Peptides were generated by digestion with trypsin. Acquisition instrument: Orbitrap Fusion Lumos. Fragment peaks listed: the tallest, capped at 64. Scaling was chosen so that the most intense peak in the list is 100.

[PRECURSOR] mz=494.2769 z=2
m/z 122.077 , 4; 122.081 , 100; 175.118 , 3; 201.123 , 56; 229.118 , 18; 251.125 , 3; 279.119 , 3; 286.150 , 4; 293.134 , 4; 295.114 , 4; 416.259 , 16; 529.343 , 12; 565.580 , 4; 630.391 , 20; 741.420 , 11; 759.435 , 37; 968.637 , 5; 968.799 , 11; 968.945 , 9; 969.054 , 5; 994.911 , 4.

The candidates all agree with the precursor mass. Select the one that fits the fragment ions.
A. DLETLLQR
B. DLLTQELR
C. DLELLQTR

Selected: A, DLETLLQR. Matched ions (b and y): 6 for A, 3 for B and 4 for C.

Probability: 0.99
Fragment ions:
y1 +R	175.118
y3 +LQ	416.259
y4 +L	529.343
y5 +T	630.391
y6 +E	759.435
b2 +DL	229.118
y2-NH3	286.150
y6-H2O	741.420
a2	201.123